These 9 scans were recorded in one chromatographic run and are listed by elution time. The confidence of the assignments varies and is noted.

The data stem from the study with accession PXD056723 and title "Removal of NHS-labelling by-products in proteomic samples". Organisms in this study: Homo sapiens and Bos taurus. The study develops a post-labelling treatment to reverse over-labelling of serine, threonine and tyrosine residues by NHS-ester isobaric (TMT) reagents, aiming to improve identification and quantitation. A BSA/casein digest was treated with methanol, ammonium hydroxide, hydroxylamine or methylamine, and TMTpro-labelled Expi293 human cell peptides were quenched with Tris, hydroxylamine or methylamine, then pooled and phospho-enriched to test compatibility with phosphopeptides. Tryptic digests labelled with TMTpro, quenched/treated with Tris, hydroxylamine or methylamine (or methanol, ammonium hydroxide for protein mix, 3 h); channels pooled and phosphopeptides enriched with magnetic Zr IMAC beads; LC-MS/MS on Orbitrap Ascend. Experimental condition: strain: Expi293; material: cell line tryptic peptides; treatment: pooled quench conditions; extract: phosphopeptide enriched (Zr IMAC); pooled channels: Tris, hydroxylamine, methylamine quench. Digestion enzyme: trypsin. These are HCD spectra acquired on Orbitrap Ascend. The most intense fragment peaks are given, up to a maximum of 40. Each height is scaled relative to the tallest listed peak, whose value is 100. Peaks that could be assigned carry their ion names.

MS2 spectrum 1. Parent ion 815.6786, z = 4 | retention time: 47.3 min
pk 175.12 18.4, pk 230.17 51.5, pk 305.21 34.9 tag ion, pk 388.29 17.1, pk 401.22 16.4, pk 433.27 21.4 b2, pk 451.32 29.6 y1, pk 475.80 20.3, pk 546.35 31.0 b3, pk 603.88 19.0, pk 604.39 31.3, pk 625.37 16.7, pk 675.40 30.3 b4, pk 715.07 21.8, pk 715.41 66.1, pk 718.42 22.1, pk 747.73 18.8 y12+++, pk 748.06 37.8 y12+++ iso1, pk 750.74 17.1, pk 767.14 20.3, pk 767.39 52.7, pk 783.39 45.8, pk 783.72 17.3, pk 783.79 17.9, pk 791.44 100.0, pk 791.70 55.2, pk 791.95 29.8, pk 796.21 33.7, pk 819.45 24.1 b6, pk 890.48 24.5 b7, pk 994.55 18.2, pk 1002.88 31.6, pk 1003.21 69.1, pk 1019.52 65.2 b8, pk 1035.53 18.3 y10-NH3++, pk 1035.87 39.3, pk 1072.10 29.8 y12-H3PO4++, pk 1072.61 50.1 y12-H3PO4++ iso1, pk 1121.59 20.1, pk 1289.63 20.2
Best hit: [TMTpro]-AGLESGAEPGDGDS[Phospho]DTTK[TMTpro]K[TMTpro]K[TMTpro] (weak, 60%) / [TMTpro]-AGLESGAEPGDGDSDT[Phospho]TK[TMTpro]K[TMTpro]K[TMTpro] (very weak, 20%) / [TMTpro]-AGLESGAEPGDGDSDTT[Phospho]K[TMTpro]K[TMTpro]K[TMTpro] (very weak, 10%)
Positional isomers that this scan does not fully resolve.
Precursor neutral mass: 3258.685 Da

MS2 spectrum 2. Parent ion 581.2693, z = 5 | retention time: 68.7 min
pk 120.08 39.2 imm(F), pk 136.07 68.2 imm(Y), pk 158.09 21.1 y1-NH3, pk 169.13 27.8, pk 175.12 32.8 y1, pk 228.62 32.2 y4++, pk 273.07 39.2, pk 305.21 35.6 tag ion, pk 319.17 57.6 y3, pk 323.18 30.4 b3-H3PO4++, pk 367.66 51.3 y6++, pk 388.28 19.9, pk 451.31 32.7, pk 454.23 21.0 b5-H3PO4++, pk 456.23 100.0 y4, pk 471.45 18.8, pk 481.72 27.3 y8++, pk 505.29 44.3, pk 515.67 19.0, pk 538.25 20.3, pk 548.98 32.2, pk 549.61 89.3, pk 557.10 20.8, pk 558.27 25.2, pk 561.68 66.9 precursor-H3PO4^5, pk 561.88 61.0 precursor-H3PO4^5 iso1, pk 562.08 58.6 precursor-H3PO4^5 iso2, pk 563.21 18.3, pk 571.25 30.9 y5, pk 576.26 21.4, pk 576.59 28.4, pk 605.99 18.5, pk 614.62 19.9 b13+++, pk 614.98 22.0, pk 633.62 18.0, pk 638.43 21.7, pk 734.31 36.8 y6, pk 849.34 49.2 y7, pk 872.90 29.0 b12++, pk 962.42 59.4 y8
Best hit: [TMTpro]-RDS[Phospho]FDDRGPSLNPVLDYDHGSR (very strong, 98%)
Error: -9.2 ppm
Matched intensity: 63%
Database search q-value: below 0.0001
Precursor neutral mass: 2901.310 Da

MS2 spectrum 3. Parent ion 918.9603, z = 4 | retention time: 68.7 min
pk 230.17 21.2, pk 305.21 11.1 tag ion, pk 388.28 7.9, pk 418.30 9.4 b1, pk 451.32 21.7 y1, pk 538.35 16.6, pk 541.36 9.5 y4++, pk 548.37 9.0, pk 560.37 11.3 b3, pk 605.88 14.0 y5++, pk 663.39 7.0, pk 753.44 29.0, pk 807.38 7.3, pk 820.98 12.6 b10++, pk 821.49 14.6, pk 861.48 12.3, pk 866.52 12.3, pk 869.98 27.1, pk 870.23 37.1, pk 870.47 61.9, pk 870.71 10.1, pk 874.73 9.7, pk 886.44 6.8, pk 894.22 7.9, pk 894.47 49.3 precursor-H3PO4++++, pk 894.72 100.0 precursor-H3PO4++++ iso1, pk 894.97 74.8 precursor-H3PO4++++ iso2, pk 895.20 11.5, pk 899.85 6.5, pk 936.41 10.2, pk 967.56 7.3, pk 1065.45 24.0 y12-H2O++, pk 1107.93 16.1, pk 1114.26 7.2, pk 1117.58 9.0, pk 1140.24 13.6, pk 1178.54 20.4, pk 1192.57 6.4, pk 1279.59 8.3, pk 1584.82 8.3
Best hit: [TMTpro]-IAAPELHK[TMTpro]GDS[Phospho]DS[Phospho]EEDEPTK[TMTpro]K[TMTpro] (strong, 90%)
Error: -9.7 ppm
Matched intensity: 44%
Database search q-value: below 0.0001
Precursor neutral mass: 3671.812 Da

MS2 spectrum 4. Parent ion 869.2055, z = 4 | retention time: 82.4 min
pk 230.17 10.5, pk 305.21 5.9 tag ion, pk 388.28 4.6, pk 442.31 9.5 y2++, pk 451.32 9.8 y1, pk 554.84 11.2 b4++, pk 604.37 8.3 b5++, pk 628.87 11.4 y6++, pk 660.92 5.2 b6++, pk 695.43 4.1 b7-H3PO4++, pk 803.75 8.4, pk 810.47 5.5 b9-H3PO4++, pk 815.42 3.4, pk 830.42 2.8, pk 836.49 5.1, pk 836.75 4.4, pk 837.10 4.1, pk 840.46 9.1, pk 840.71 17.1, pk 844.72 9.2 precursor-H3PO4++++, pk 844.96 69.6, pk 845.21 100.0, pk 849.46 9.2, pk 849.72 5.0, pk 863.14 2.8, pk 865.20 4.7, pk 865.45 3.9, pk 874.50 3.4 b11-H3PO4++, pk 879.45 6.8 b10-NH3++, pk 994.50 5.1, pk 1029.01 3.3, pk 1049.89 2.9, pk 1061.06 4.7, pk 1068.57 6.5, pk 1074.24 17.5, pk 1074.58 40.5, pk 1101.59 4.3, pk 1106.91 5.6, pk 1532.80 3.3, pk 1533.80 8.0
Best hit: [TMTpro]-K[TMTpro]LEEVLS[Phospho]TEGAEENGNSDK[TMTpro]K[TMTpro] (strong, 85%) / [TMTpro]-K[TMTpro]LEEVLST[Phospho]EGAEENGNSDK[TMTpro]K[TMTpro] (very weak, 5%)
Positional isomers that this scan does not fully resolve.
Error: -14.8 ppm
Matched intensity: 20%
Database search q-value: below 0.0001
Precursor neutral mass: 3472.793 Da

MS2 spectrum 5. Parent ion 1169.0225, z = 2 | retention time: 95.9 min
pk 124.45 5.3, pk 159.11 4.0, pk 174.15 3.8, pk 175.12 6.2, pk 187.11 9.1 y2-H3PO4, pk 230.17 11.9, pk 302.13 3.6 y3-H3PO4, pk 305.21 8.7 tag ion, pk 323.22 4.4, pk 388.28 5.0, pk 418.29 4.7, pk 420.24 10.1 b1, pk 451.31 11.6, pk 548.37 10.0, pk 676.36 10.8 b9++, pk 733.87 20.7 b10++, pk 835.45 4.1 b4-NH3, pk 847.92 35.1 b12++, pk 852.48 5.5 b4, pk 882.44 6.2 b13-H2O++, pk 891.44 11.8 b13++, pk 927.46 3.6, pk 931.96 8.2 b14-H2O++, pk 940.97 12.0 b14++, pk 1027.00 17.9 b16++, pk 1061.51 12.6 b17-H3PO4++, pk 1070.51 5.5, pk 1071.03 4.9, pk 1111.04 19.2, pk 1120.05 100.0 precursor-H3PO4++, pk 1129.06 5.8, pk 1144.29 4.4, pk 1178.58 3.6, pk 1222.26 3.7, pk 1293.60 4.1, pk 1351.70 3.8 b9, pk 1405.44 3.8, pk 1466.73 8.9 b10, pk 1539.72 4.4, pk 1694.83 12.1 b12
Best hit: [TMTpro]-DLYRPLSSDDLDSVGDS[Phospho]V (strong, 90%)
Error: -18.9 ppm
Matched intensity: 70%
Precursor neutral mass: 2336.030 Da

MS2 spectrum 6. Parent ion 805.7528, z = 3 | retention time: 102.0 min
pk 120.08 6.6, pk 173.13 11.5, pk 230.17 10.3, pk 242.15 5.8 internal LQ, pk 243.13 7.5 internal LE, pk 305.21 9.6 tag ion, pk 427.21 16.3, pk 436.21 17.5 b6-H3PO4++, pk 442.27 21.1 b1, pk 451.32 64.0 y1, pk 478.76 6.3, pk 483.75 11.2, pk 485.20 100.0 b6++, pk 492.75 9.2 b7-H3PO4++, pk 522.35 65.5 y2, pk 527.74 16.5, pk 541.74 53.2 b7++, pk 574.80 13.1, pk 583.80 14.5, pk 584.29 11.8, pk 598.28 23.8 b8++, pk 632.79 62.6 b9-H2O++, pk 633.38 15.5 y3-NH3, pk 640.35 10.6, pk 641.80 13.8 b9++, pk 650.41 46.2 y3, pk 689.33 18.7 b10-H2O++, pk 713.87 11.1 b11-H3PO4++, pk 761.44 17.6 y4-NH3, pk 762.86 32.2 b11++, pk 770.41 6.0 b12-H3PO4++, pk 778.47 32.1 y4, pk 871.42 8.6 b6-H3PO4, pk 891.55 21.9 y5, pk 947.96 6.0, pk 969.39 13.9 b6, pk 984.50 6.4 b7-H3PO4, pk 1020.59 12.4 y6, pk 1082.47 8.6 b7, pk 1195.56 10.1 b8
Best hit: [TMTpro]-HSS[Phospho]TGDLLSLELQQAK[TMTpro] (very weak, 30%) / [TMTpro]-HSS[Phospho]TGDLLSIELQQAK[TMTpro] (very weak, 30%) / [TMTpro]-HS[Phospho]STGDLLSLELQQAK[TMTpro] (very weak, 25%) / [TMTpro]-HSST[Phospho]GDLLSLELQQAK[TMTpro] (very weak, 15%)
Precursor neutral mass: 2414.237 Da

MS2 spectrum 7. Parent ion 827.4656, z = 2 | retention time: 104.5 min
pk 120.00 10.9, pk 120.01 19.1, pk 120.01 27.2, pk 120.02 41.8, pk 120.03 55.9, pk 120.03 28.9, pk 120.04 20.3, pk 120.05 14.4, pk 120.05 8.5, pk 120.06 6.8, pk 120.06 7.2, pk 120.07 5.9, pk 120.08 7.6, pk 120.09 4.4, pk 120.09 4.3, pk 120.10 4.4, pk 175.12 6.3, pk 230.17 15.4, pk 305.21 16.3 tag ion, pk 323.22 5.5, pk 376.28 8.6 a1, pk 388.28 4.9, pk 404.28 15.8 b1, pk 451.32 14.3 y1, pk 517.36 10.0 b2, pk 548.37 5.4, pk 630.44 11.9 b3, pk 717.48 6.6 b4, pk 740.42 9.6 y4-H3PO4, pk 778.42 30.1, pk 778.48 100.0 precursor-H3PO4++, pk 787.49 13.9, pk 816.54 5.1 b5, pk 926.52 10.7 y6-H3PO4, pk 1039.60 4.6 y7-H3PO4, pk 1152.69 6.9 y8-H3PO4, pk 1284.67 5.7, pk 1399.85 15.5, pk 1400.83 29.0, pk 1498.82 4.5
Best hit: [TMTpro]-VLISVGS[Phospho]YK[TMTpro] (very strong, 99%)
Error: -14.1 ppm
Matched intensity: 35%
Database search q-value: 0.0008
Precursor neutral mass: 1652.917 Da

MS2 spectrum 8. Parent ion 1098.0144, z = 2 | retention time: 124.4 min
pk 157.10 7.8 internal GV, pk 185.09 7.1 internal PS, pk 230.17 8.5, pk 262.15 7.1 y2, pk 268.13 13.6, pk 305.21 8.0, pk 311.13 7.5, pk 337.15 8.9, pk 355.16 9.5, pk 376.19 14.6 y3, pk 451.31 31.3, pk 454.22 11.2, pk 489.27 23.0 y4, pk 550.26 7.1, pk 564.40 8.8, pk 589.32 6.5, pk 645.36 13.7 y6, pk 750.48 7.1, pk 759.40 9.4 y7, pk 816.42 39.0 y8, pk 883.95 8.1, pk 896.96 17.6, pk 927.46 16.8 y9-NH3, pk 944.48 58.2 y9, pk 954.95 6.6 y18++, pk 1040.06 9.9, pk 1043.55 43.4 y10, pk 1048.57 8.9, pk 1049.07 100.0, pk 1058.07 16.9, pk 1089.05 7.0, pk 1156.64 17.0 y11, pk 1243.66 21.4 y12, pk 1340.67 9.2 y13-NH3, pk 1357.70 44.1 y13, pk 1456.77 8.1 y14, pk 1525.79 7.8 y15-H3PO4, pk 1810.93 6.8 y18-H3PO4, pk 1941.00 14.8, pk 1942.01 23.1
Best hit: [Acetyl]-MLPSTS[Phospho]VNSLVQGNGVLNSR (weak, 60%) / [Acetyl]-MLPS[Phospho]TSVNSLVQGNGVLNSR (very weak, 25%) / [Acetyl]-MLPST[Phospho]SVNSLVQGNGVLNSR (very weak, 10%)
Positional isomers that this scan does not fully resolve.
Precursor neutral mass: 2194.014 Da

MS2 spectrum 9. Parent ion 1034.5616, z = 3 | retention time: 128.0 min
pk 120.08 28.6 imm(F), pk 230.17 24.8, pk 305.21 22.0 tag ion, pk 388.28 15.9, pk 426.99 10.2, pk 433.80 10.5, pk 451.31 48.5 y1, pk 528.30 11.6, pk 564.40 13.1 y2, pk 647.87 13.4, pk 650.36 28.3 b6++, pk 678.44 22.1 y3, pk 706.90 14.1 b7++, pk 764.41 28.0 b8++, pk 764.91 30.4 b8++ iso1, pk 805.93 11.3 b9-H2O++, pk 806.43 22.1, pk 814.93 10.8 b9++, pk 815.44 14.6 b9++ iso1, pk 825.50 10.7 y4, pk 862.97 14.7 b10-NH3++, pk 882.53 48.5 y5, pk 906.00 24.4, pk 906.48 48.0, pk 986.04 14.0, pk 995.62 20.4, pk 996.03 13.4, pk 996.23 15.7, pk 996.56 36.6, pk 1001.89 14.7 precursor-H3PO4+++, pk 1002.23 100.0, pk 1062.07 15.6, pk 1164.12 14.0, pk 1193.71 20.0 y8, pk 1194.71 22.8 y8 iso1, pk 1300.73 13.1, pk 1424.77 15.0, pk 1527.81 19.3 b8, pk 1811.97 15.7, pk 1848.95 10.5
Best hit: [TMTpro]-K[TMTpro]FNGEDIDTIS[Phospho]PTLGFNIK[TMTpro] (strong, 95%)
Error: -1.2 ppm
Matched intensity: 48%
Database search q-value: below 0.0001
Precursor neutral mass: 3100.663 Da